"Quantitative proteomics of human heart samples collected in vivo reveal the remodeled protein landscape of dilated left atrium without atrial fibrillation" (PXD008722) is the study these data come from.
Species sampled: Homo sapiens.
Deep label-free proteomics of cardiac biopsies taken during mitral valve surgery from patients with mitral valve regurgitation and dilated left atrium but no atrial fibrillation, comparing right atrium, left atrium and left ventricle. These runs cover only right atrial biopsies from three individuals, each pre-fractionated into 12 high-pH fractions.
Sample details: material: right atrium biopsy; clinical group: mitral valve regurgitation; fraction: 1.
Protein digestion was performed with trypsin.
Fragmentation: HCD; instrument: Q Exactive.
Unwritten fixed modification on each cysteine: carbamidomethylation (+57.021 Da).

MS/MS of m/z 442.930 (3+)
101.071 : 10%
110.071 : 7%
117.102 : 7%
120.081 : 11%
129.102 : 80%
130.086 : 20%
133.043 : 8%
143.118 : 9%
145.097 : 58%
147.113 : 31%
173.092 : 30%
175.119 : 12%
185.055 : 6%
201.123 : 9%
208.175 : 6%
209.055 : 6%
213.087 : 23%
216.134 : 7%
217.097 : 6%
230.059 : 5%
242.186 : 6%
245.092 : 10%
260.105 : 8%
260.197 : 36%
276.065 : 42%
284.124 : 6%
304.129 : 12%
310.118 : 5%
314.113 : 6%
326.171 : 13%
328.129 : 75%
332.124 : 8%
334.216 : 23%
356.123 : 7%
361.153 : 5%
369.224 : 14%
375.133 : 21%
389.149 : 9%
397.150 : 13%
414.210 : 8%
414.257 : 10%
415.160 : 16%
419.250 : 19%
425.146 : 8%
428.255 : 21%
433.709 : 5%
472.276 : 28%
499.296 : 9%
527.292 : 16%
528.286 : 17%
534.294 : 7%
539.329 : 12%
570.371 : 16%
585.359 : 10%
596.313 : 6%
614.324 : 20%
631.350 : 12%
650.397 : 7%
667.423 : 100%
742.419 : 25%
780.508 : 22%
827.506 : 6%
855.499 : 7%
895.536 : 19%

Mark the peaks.
147.113 y_1 +K, 260.197 y_2 +L, 472.276 y_4 +PD, 585.359 y_5 +L, 414.210 b_4, 527.292 b_5 +L, 614.324 b_6 +S, 742.419 b_7 +K, 855.499 b_8 +L, 428.255 b_8²⁺, 534.294 b_10²⁺ +PD, 129.102 y_1-H2O, 130.086 y_1-NH3, 242.186 y_2-H2O, 596.313 b_6-H2O, 419.250 b_8-H2O²⁺, 499.296 a_5, 827.506 a_8, 326.171 int(LPD)

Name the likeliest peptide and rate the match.
ERAGLSKLPDLK
Reliability: firm

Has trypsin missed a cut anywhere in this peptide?
2: after R2 and K7.